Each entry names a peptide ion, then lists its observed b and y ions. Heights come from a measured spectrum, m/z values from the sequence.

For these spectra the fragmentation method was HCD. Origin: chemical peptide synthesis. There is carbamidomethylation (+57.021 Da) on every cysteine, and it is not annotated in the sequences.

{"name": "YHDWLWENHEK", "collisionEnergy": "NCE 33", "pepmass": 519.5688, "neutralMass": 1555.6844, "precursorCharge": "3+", "MZ": [147.113,207.111,264.132,276.155,301.130,301.622,328.654,413.214,416.156,421.693,451.203,478.235,527.257,602.236,628.788,641.275,656.300,697.318,715.320,842.379,901.399,955.463,1030.442,1141.542,1144.485], "RelativeIntensity": [26,6,7,16,100,5,3,23,85,19,3,5,53,62,11,3,100,25,64,90,8,16,2,3,2], "annotation": ["y1","y3 2+","y4 2+","y2","b2","b4 2+","y5 2+","y3","b3","y6 2+","b6 2+","y7 2+","y4","b4","y9 2+","b9 2+","y5","y10 2+","b5","y6","b6","y7","b7","y8","b8"]}

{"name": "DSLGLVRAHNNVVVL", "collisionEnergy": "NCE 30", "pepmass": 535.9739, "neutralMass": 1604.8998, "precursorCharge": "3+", "MZ": [132.102,203.066,231.170,316.150,373.172,475.264,486.256,532.286,585.324,589.307,638.841,645.886,688.376,702.428,737.910,741.425,812.462,949.521,1063.564], "RelativeIntensity": [33,4,18,1,3,2,2,10,1,82,100,1,39,1,6,1,1,4,1], "annotation": ["y1","b2","y2","b3","b4","b9 2+","b5","b10 2+","b6","b11 2+","b12 2+","y12 2+","b13 2+","y13 2+","b14 2+","b7","b8","b9","b10"]}

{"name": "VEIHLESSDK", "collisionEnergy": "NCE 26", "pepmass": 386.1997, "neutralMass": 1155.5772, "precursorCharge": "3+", "MZ": [147.113,229.118,240.134,262.140,339.669,342.202,349.172,361.198,408.198,436.204,464.740,479.261,529.262,565.246,592.345,678.330,721.388,808.420,815.389], "RelativeIntensity": [12,9,1,6,1,1,5,1,100,18,31,3,31,23,1,47,1,1,19], "annotation": ["y1","b2","b4 2+","y2","y6 2+","b3","y3","b6 2+","y7 2+","y4","y8 2+","b4","y9 2+","y5","b5","y6","b6","b7","y7"]}

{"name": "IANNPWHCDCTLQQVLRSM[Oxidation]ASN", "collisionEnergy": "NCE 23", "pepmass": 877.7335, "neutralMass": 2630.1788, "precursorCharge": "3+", "MZ": [133.061,185.128,220.093,291.130,413.214,438.165,447.229,525.197,575.288,681.298,685.274,696.346,741.816,794.383,805.846,869.875,893.451,919.409,1021.510,1054.002,1097.518,1108.463,1109.993,1149.568,1167.015,1171.035,1206.554,1250.070,1268.494,1482.625], "RelativeIntensity": [63,25,49,20,34,12,13,33,14,60,34,19,30,100,46,67,65,35,81,50,18,29,14,47,12,30,28,21,13,40], "annotation": ["y1","b2","y2","y3","b4","y4","y8 2+","y5","y10 2+","y6","b11 2+","b6","b12 2+","y7","b13 2+","b14 2+","y8","b15 2+","y9","b17 2+","b18 2+","b9","y18 2+","y10","y19 2+","b19 2+","b20 2+","b21 2+","b10","b12"]}

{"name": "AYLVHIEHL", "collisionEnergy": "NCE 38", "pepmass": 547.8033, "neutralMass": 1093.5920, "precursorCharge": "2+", "MZ": [132.102,235.108,269.161,324.677,348.192,374.211,398.203,430.753,447.260,511.287,512.285,584.319,648.346,697.403,747.415,826.446,860.499], "RelativeIntensity": [7,100,63,30,22,8,40,3,2,26,6,9,38,4,17,5,8], "annotation": ["y1","b2","y2","y5 2+","b3","y6 2+","y3","y7 2+","b4","y4","y8 2+","b5","y5","b6","y6","b7","y7"]}

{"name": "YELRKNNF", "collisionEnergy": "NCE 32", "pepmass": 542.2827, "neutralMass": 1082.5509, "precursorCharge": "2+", "MZ": [166.086,280.129,293.113,396.230,402.722,459.743,460.751,522.267,562.298,678.368,690.393,791.452,804.436,918.479,920.495], "RelativeIntensity": [19,20,80,63,28,60,55,9,20,22,32,100,41,15,61], "annotation": ["y1","y2","b2","y6 2+","b6 2+","b7 2+","y7 2+","y4","b4","y5","b5","y6","b6","b7","y7"]}

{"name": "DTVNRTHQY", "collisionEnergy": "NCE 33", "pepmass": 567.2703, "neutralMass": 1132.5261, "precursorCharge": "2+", "MZ": [217.082,310.140,412.704,447.199,459.233,476.733,509.757,687.342,704.347,818.390,824.401,917.459], "RelativeIntensity": [20,16,20,11,12,61,13,22,8,40,100,18], "annotation": ["b2","y2","b7 2+","y3","y7 2+","b8 2+","y8 2+","b6","y5","y6","b7","y7"]}

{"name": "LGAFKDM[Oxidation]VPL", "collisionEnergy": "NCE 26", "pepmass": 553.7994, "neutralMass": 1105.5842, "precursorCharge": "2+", "MZ": [132.102,171.113,229.155,242.150,328.223,359.694,389.218,390.191,439.726,468.747,488.252,517.313,632.340,718.380,779.376,865.449,878.444,936.486,993.507], "RelativeIntensity": [1,5,100,3,1,1,1,2,2,1,3,2,1,4,8,4,67,3,5], "annotation": ["y1","b2","y2","b3","y3","y6 2+","b4","b7 2+","b8 2+","y8 2+","b9 2+","b5","b6","y6","b7","y7","b8","y8","y9"]}

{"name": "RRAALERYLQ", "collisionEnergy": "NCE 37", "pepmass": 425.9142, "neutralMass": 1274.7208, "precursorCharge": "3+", "MZ": [147.076,157.108,192.627,228.146,260.160,284.688,313.210,349.209,384.247,423.224,427.259,455.284,508.791,560.317,565.333,568.368,579.325,697.410,708.367,821.452,892.489,963.526], "RelativeIntensity": [100,50,10,12,15,24,2,67,3,1,20,2,7,2,8,2,10,8,14,7,7,8], "annotation": ["y1","b2 2+","b3 2+","b4 2+","y2","b5 2+","b2","b6 2+","b3","y3","b7 2+","b4","b8 2+","y9 2+","b9 2+","b5","y4","b6","y5","y6","y7","y8"]}

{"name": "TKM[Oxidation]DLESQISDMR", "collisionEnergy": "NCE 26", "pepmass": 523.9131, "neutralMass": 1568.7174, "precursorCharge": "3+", "MZ": [175.119,230.150,254.613,306.159,311.155,367.673,411.189,418.700,421.186,475.218,483.221,492.212,508.218,531.760,539.763,575.276,605.296,621.302,734.339,749.361,821.371,836.393,949.430], "RelativeIntensity": [7,5,2,44,9,10,10,6,10,17,6,5,100,6,2,3,10,76,23,10,8,16,34], "annotation": ["y1","b2","y4 2+","y2","y5 2+","b6 2+","b7 2+","y7 2+","y3","b8 2+","y8 2+","b4","y4","b9 2+","y9 2+","b10 2+","b5","y5","b6","y6","b7","y7","b8"]}

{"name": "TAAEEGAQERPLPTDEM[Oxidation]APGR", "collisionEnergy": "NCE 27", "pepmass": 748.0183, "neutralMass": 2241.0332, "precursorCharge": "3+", "MZ": [173.092,175.119,244.129,329.193,373.172,400.230,495.221,502.214,522.241,547.266,559.236,570.768,600.290,627.310,630.273,676.308,678.340,742.862,791.335,806.891,842.410,870.920,892.383,935.442,989.436,999.963,1035.481,1043.475,1071.000,1199.573,1253.612], "RelativeIntensity": [93,2,39,5,18,4,21,10,3,6,2,5,2,2,3,20,10,12,4,26,18,100,5,74,15,47,86,3,4,4,5], "annotation": ["b2","y1","b3","y3","b4","y4","y9 2+","b5","b10 2+","y5","b6","b11 2+","y11 2+","b12 2+","b7","y6","y12 2+","y13 2+","y7","y14 2+","y15 2+","y16 2+","y8","y17 2+","y9","y18 2+","y19 2+","b10","y20 2+","y11","b12"]}

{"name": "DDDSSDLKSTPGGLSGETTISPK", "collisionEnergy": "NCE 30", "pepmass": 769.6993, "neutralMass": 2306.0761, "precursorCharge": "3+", "MZ": [147.113,231.061,244.166,331.198,346.088,433.120,460.240,622.330,635.179,646.377,775.420,780.417,832.441,836.959,919.473,937.989,981.505,1039.018,1064.438,1146.600,1243.653,1275.534,1388.618,1431.733], "RelativeIntensity": [16,33,38,42,25,13,9,49,13,22,19,16,53,9,100,11,9,10,30,9,22,17,10,8], "annotation": ["y1","b2","y2","y3","b3","b4","y9 2+","y13 2+","b6","y6","y7","y16 2+","y8","y17 2+","y9","y19 2+","y20 2+","y21 2+","b10","y12","y13","b13","b14","y15"]}

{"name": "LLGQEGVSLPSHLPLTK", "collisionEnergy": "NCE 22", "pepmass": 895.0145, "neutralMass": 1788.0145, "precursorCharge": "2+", "MZ": [147.113,227.175,248.160,284.197,361.245,412.255,458.297,541.298,571.381,598.320,624.869,689.390,697.388,708.440,714.896,753.420,771.438,781.930,784.420,795.472,821.962,838.473,892.525,897.504,994.557,1005.609,1081.589,1092.641,1191.710,1218.648,1248.731,1331.732,1377.774,1541.869,1562.854,1642.916], "RelativeIntensity": [5,11,14,2,3,13,100,21,13,5,1,3,25,4,1,7,3,64,11,3,7,11,95,23,1,15,1,47,6,5,21,31,10,3,3,1], "annotation": ["y1","b2","y2","b3","y3","b4","y4","b5","y5","b6","y12 2+","y13 2+","b7","y6","b14 2+","y14 2+","b15 2+","y15 2+","b8","y7","b16 2+","y16 2+","y8","b9","b10","y9","b11","y10","y11","b12","y12","b13","y13","b15","y15","b16"]}